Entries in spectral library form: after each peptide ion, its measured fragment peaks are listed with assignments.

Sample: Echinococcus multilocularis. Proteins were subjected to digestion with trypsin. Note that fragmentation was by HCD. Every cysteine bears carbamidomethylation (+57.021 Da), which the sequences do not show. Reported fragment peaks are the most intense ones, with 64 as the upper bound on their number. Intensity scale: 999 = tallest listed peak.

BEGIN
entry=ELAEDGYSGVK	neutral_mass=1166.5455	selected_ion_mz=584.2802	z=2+
Ion m/z|Height|label
84.045|150|imm. E-H2O
84.082|177|imm. K-NH3
86.097|444|imm. L/I
102.056|223|a1
104.053|61|
105.066|71|
110.072|80|
112.087|40|
120.081|179|
129.066|67|
129.103|284|y1-H2O
130.087|100|y1-NH3
136.076|159|imm. Y
141.066|61|
147.113|280|y1
155.082|70|
157.134|43|internal-LA-CO
173.093|162|internal-AE-CO
175.119|116|
183.149|48|
185.128|52|internal-LA
191.118|58|
197.129|345|
201.087|273|internal-AE
211.145|45|
215.139|999|a2
215.853|349|
225.124|148|b2-H2O
227.068|44|
233.165|37|
243.134|209|b2
246.184|40|y2
247.076|35|
255.145|59|
268.167|79|
271.176|33|
296.161|129|b3-H2O
302.658|166|
303.202|178|y3
308.125|41|internal-GYS
316.114|58|internal-AED
318.111|32|
326.173|36|
342.212|42|
347.136|41|
357.248|174|
373.134|38|internal-AEDG
390.235|277|y4
401.146|35|
436.219|36|
445.203|32|
462.166|38|
480.166|34|
553.296|56|y5
610.320|390|y6
689.353|47|
707.335|44|y7-H2O
725.346|507|y7
836.377|126|y8-H2O
837.395|41|
854.392|295|y8
872.226|32|
894.437|33|
925.427|347|y9
END
Probability correct: 99%

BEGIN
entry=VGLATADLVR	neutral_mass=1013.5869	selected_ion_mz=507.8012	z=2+
Ion m/z|Height|label
72.082|212|imm. V
82.668|15|
84.045|54|
84.081|70|
86.097|999|imm. L/I
101.071|86|
102.055|32|
104.053|20|
110.072|92|
112.087|17|imm. R-NH3
120.081|99|
129.102|106|a2
131.117|15|
136.076|43|
143.118|38|internal-GL-CO
147.113|18|
155.081|15|
157.096|45|b2
157.133|29|internal-LA-CO
158.092|15|y1-NH3
159.091|30|
171.113|34|internal-GL
173.128|32|
175.119|154|y1
183.113|18|
185.128|18|internal-LA
187.108|18|
199.180|155|
201.123|75|internal-DL-CO
216.565|30|
216.592|26|
219.112|17|
225.098|16|
225.159|16|
227.176|37|
229.116|16|internal-DL
242.150|45|internal-GLA
246.156|43|
270.180|54|b3
274.187|43|y2
301.128|19|
302.656|32|
313.222|15|
338.182|16|
385.701|55|
387.270|65|y3
443.238|14|
460.268|48|
502.295|30|y4
573.339|54|y5
589.308|34|
644.333|21|
660.346|121|
674.383|145|y6
715.393|18|
727.407|16|y7-H2O
745.421|151|y7
770.392|35|
771.382|44|
788.405|124|
789.398|36|
878.458|19|
901.482|31|
915.518|51|y9
END
Probability correct: 99%

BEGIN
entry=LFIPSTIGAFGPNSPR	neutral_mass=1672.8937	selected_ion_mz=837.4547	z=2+
Ion m/z|Height|label
120.081|399|imm. F
129.102|74|
136.076|56|
139.087|30|
144.512|33|
157.097|79|internal-PS-CO
157.134|31|
159.092|22|
167.081|86|internal-PS-H2O
169.133|34|
171.113|35|internal-IG
175.119|64|y1
183.149|65|internal-IP-CO
185.092|116|internal-PS
185.128|37|
187.144|61|internal-TI-CO
197.128|42|internal-TI-H2O
211.144|55|internal-IP
215.139|27|internal-TI
216.097|22|
233.165|910|a2
242.114|33|
250.119|77|
254.150|29|
255.146|32|y2-NH3
256.166|23|
261.160|999|b2
268.129|352|internal-PST-H2O
272.171|88|y2
286.139|223|internal-PST
298.176|23|internal-IPS
302.627|30|
302.669|37|
327.202|23|
353.218|55|
355.200|22|
358.212|22|internal-FIP
359.204|21|y3
371.229|87|
374.243|33|b3
381.213|100|
399.224|58|internal-IPST
420.224|27|
491.257|31|
499.288|23|
502.264|60|
509.271|30|
527.282|37|internal-PSTIGA
570.299|128|y5
610.296|43|y6-NH3
627.321|373|y6
641.367|21|b6-H2O
650.836|91|y13 2+
656.336|28|
774.390|344|y7
845.427|173|y8
902.448|936|y9
1015.533|261|y10
1116.578|150|y11
1203.608|178|y12
1282.643|38|y13-H2O
1283.649|44|y13-NH3
1300.664|904|y13
1413.737|36|y14
END
Probability correct: 99%

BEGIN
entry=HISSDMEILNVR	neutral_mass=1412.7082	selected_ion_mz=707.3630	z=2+
Ion m/z|Height|label
101.071|29|
110.072|741|imm. H
120.081|87|
129.102|166|
130.065|32|
132.081|36|
133.043|34|
136.076|252|
138.066|97|
147.113|47|
159.092|261|
170.060|205|
175.119|135|y1
178.134|167|
187.086|39|
187.143|30|
201.124|29|internal-IS
204.113|70|
206.128|50|
215.139|28|
215.903|99|
216.096|22|
219.149|28|
223.155|999|a2
226.154|36|
228.133|23|internal-LN
235.144|159|
244.166|160|
251.150|469|b2
263.139|35|
270.107|23|
275.079|26|
290.161|74|
298.118|63|
302.665|41|
303.175|24|
315.143|34|
338.182|21|b3
371.203|30|y3-NH3
388.229|29|y3
405.177|49|
433.171|25|
464.250|48|
501.314|30|y4
550.179|22|
614.398|77|y5
676.335|94|
698.349|22|precursor-H2O 2+
743.433|39|y6
779.334|35|
824.400|26|
874.484|163|y7
907.425|33|
908.465|64|
913.408|25|b8
928.960|25|
989.503|51|y8
1020.506|23|
1076.539|89|y9
1098.469|45|
1145.544|42|
1163.572|697|y10
1209.498|25|
1276.661|144|y11
END
Probability correct: 99%

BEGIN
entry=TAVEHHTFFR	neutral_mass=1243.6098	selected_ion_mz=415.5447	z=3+
Ion m/z|Height|label
86.097|999|
101.072|186|
102.055|154|imm. E
104.054|159|
110.072|846|imm. H
112.088|68|imm. R-NH3
120.081|516|imm. F
129.102|570|
130.087|191|
131.118|131|
136.076|291|
141.066|63|
143.118|414|
145.097|444|a2
147.113|284|
157.133|141|
158.092|131|y1-NH3
159.092|75|
167.082|80|
171.113|117|
171.149|134|
173.092|167|b2
173.129|93|
175.119|552|y1
183.113|144|
185.130|81|
197.129|84|
199.072|81|
199.145|94|
201.124|310|
207.112|135|
214.087|85|
217.083|128|
219.150|75|
221.104|64|
223.156|67|
235.118|62|
239.114|63|
249.098|86|
251.151|72|
267.110|124|
274.187|64|
288.204|138|
293.700|67|
302.658|273|
338.184|90|
354.185|104|y5 2+
359.240|76|
406.237|84|
413.704|104|
422.712|118|y6 2+
458.780|147|
462.227|67|b8 2+
478.231|81|y7-H2O 2+
547.322|86|
559.323|220|
570.304|156|y4
580.308|64|
588.320|75|
603.347|62|
658.395|145|
707.361|215|y5
719.352|169|
729.356|79|
END
Probability correct: 99%